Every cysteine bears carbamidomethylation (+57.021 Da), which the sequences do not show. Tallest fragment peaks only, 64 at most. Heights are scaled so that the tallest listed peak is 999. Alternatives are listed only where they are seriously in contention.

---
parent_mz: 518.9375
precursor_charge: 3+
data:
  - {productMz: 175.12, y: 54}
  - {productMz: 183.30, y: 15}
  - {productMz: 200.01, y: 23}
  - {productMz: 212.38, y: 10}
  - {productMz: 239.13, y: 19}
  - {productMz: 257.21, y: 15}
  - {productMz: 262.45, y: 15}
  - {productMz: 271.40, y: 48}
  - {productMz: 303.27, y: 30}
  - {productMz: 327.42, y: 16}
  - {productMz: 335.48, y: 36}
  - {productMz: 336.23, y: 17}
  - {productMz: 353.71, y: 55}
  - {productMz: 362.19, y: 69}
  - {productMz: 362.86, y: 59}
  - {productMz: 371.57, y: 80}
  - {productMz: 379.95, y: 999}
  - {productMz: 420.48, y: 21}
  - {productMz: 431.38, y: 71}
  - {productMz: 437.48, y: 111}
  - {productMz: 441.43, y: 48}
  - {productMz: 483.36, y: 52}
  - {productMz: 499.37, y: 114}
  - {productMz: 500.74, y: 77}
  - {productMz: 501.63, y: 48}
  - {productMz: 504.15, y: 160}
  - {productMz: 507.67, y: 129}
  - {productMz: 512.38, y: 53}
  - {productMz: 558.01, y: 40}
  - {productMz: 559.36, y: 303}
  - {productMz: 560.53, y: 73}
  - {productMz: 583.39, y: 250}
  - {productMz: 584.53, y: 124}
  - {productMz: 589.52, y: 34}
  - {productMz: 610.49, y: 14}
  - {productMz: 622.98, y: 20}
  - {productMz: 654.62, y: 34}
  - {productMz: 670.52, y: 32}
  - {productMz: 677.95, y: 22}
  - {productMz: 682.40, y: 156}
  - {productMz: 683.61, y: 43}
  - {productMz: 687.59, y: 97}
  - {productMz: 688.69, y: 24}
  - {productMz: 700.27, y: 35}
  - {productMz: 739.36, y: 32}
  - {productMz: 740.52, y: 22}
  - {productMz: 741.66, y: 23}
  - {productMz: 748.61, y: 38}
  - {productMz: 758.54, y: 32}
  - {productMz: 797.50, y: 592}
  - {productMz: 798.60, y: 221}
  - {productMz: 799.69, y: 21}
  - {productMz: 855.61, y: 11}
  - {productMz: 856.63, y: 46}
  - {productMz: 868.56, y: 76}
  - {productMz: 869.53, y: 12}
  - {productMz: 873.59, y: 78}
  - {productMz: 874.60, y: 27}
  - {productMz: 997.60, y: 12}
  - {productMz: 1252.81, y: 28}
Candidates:
* [Delta:H(2)C(2)]-REEAAVDAQQQKR (confidence 85%)
* none of these (confidence 15%)
Modified residues: an acetaldehyde adduct on the N-terminus
Theoretical neutral mass: 1553.7910 Da
Mass error: -0.2 ppm
Share of listed intensity explained: 68%
Backbone bonds with an ion: 11 of 12
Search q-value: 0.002
Protein match: Plectin (PLEC, Q15149)
Protein positions: 1541-1553
Taxon: Homo sapiens
Neutral mass: 1553.791 Da
Order not fixed by the main ion series: none
Marked peaks: 379.95 [y6 2+], 797.50 [b7], 559.36 [y4], 583.39 [b5], 798.60 [b7 isotope], 584.53 [b5 isotope], 437.48 [y7 2+], 687.59 [y5], 873.59 [y7], 868.56 [b8], 560.53 [y4 isotope], 431.38 [y3], 175.12 [y1], 512.38 [b4], 441.43 [b3], 558.01 [y10 2+], 670.52 [y5-NH3], 758.54 [y6], 303.27 [y2], 1252.81 [b11], 874.60 [y7 isotope], 688.69 [y5 isotope], 677.95 [y12-H2O 2+], 183.30 [b1], 869.53 [b8 isotope]

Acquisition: Sampled organism(s): Homo sapiens. Experimental condition: strain: MCF-7; material: cells; extract: immunoprecipitate, in-gel trypsin digest. The proteins had been digested by trypsin. Fragment tolerance: 0.5 m/z.